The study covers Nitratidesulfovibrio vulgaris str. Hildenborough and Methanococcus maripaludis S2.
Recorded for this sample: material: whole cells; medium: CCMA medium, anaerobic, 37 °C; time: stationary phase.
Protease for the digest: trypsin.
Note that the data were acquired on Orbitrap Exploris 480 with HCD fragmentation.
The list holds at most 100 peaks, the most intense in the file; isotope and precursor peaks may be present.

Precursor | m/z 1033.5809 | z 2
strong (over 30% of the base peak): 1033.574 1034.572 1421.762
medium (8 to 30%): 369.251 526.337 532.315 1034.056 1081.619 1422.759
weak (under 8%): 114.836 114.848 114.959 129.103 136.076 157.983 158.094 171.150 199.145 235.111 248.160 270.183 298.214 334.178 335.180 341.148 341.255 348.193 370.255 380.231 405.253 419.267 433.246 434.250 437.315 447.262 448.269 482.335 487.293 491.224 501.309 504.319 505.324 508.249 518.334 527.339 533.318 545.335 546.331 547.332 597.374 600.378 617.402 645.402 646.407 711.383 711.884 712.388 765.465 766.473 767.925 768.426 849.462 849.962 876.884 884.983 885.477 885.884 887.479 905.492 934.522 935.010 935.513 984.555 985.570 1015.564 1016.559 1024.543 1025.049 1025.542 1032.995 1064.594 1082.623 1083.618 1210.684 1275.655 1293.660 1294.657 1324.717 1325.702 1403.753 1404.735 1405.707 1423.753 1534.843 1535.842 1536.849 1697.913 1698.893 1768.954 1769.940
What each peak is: 248.160 -> y2 +TK, 545.335 -> y5 +PSL, 984.555 -> y8 +PRW, 1081.619 -> y9 +P, 1210.684 -> y10 +E, 1324.717 -> y11 +N, 1421.762 -> y12 +P, 711.383 -> y12 2+, 1534.843 -> y13 +I, 767.925 -> y13 2+, 1697.913 -> y14 +Y, 849.462 -> y14 2+, 1768.954 -> y15 +A, 884.983 -> y15 2+, 934.522 -> y16 2+ +V, 199.145 -> b2 +VV, 298.214 -> b3 +V, 369.251 -> b4 +A, 532.315 -> b5 +Y, 645.402 -> b6 +I, 129.103 -> y1-H2O, 1403.753 -> y12-H2O, 1404.735 -> y12-NH3, 1064.594 -> b10-H2O, 171.150 -> a2, 341.255 -> a4, 504.319 -> a5, 617.402 -> a6, 1033.574 -> p 2+, 235.111 -> internal AY, 270.183 -> internal VVA, 334.178 -> internal VAY, 341.148 -> internal PNE, 348.193 -> internal AYI, 433.246 -> internal VVAY, 447.262 -> internal VAYI, 136.076 -> imm. Y, 335.180 -> internal VAY iso1, 370.255 -> b4 iso1, 434.250 -> internal VVAY iso1, 448.269 -> internal VAYI iso1, 505.324 -> a5 iso1, 533.318 -> b5 iso1, 646.407 -> b6 iso1, 711.884 -> y12 2+ iso1, 712.388 -> y12 2+ iso2, 768.426 -> y13 2+ iso1, 849.962 -> y14 2+ iso1, 885.477 -> y15 2+ iso1, 1082.623 -> y9 iso1, 1083.618 -> y9 iso2, 1422.759 -> y12 iso1, 1423.753 -> y12 iso2, 1535.842 -> y13 iso1, 1536.849 -> y13 iso2
Call: VVVAYIPNEPPRWPSLTK [secure]
Calculated monoisotopic mass: 2065.1360 Da; Precursor mass error: +5.4 ppm; Protein match: Sulfite reductase, dissimilatory-type subunit beta (dsvB, P45575); Protein's organism: Nitratidesulfovibrio vulgaris